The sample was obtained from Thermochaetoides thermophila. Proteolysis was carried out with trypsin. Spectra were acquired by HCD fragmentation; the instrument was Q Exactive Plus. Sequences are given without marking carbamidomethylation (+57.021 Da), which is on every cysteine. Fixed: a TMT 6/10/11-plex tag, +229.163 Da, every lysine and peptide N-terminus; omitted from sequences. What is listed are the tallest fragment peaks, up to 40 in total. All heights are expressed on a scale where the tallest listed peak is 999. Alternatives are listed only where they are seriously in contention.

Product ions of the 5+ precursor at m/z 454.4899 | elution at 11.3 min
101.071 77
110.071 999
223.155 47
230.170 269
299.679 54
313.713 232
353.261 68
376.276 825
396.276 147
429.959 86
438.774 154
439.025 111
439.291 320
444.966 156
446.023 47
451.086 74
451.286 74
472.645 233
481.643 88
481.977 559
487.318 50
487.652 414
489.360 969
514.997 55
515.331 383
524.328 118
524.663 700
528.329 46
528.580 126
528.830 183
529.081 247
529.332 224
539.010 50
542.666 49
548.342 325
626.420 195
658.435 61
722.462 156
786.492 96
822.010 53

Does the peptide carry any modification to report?
None.

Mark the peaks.
| m/z | ion |
|---|---|
| 376.276 | y1 +K |
| 489.360 | y2 +L |
| 626.420 | y3 +H |
| 313.713 | y3²⁺ |
| 353.261 | b3³⁺ +KKL |
| 396.276 | b4³⁺ +E |
| 658.435 | b5²⁺ +E |
| 439.291 | b5³⁺ |
| 722.462 | b6²⁺ +Q |
| 481.977 | b6³⁺ |
| 786.492 | b7²⁺ +Q |
| 524.663 | b7³⁺ |
| 822.010 | b8²⁺ +A |
| 548.342 | b8³⁺ |
| 451.086 | prec-NH3⁵⁺ |
| 101.071 | immonium Q |
| 110.071 | immonium H |
| 230.170 | whole tag |
| 451.286 | prec-NH3⁵⁺ 13C |

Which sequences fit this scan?
KKLEEQQAHLK, secure, 99%

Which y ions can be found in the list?
y1, y2 and y3.